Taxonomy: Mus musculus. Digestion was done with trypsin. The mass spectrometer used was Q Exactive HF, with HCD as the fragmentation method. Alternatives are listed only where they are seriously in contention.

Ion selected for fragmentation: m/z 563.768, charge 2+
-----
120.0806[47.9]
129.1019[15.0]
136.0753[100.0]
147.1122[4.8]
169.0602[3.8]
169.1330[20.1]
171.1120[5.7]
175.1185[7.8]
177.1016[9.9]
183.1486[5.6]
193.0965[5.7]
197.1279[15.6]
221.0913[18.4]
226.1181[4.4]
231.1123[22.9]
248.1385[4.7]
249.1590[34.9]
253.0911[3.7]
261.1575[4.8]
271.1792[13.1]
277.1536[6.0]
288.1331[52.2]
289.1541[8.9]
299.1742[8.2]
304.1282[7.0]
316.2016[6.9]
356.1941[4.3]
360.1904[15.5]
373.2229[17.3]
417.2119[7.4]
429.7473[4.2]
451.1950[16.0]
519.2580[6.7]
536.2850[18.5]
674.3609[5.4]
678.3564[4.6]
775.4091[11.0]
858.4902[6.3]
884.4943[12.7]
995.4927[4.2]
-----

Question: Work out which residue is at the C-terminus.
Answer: That is arginine (R).

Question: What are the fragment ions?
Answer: y1 175.1185, y5 678.3564, y6 775.4091, y8 995.4927, y2-NH3 271.1792, immonium F 120.0806, immonium Y 136.0753

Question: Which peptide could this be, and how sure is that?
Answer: MGYPNEFLR - 0.99

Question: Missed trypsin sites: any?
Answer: None were missed.

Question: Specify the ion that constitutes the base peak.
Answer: m/z 136.0753 represents immonium Y, namely the immonium ion of tyrosine.

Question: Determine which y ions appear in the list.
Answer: y1, y5, y6 and y8.

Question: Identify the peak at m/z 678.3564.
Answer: The ion y5 gives the peak at m/z 678.3564; it corresponds to the last 5 residues (NEFLR), charge 1+.